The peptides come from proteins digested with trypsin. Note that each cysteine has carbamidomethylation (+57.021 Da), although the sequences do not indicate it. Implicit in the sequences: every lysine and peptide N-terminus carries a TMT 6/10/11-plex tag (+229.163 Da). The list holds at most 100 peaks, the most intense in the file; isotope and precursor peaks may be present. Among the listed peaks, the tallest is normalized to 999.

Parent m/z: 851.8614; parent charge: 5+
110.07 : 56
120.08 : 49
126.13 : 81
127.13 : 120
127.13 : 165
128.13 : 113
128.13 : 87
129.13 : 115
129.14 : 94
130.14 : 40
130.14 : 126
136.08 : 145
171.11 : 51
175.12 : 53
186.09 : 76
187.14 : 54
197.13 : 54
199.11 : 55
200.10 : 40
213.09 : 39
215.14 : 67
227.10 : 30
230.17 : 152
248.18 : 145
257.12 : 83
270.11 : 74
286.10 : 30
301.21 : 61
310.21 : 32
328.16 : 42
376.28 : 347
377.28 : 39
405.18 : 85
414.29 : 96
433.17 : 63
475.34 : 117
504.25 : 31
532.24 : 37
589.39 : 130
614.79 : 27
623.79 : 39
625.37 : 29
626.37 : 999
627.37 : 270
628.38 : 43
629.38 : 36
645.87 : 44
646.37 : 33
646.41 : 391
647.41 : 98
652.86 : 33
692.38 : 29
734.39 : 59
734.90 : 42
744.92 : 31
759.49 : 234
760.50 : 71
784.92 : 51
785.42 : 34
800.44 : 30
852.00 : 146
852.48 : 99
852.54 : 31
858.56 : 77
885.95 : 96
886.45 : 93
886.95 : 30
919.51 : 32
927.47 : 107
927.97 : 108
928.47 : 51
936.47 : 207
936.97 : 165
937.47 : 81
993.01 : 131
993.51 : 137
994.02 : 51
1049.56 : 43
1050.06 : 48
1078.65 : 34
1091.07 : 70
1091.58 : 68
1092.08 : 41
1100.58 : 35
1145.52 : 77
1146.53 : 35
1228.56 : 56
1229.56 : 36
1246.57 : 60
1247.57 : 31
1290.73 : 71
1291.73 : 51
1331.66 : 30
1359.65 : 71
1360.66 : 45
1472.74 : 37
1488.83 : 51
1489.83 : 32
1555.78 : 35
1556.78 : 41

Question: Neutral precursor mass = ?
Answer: (m/z − 1.00728) × 5 = 4254.271 Da.

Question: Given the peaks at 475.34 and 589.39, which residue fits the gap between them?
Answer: Observed 114.05, residue mass 114.04, matched to asparagine (N).

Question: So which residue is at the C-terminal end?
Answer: The residue is lysine (K).

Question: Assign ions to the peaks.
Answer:
- 376.28: y1 +K
- 475.34: y2 +V
- 589.39: y3 +N
- 646.41: y4 +G
- 759.49: y5 +L
- 858.56: y6 +V
- 1078.65: y8 +GY
- 1290.73: y10 +PD
- 645.87: y10(2+)
- 1488.83: y12 +PT
- 744.92: y12(2+)
- 301.21: b1 +A
- 414.29: b2 +L
- 626.37: b4 +PD
- 652.86: b10(2+)
- 734.39: b11(2+) +Y
- 784.92: b12(2+) +T
- 885.95: b14(2+) +SD
- 936.47: b15(2+) +T
- 993.01: b16(2+) +I
- 1049.56: b17(2+) +I
- 927.47: b15-H2O(2+)
- 1091.07: b18-H2O(2+)
- 171.11: internal LG
- 186.09: internal GQ
- 187.14: internal TI-CO
- 197.13: internal TI-H2O
- 199.11: internal PT
- 200.10: internal QA
- 213.09: internal PD
- 215.14: internal TI
- 227.10: internal PE
- 257.12: internal AGQ
- 270.11: internal PDG
- 328.16: internal QAQ
- 433.17: internal PDGY
- 532.24: internal PDGYV
- 136.08: imm Y
- 230.17: intact tag
- 126.13: reporter ion
- 127.13: reporter ion
- 127.13: reporter ion
- 128.13: reporter ion
- 128.13: reporter ion
- 129.13: reporter ion
- 129.14: reporter ion
- 130.14: reporter ion
- 130.14: reporter ion
- 377.28: y1 13C
- 627.37: b4 13C
- 628.38: b4 13C2
- 629.38: b4 13C3
- 646.37: y10(2+) 13C
- 647.41: y4 13C
- 734.90: b11(2+) 13C
- 760.50: y5 13C
- 785.42: b12(2+) 13C
- 886.45: b14(2+) 13C
- 886.95: b14(2+) 13C2
- 927.97: b15-H2O(2+) 13C
- 928.47: b15-H2O(2+) 13C2
- 936.97: b15(2+) 13C
- 937.47: b15(2+) 13C2
- 993.51: b16(2+) 13C
- 994.02: b16(2+) 13C2
- 1050.06: b17(2+) 13C
- 1091.58: b18-H2O(2+) 13C
- 1092.08: b18-H2O(2+) 13C2
- 1291.73: y10 13C
- 1489.83: y12 13C

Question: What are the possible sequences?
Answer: ALPDPRPEQAYTSDTIITLAGQAQPTPDGYVLGNVK, probability 99%

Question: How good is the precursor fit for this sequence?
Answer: m/z (calc) = 851.8588; error = +3.0 ppm.

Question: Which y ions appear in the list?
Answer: y1, y2, y3, y4, y5, y6, y8, y10 and y12.

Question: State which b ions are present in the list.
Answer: b1, b2, b4, b10, b11, b12, b14, b15, b16 and b17.

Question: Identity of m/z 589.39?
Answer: What appears at m/z 589.39 is y3, namely the last 3 residues (NVK), charge 1+.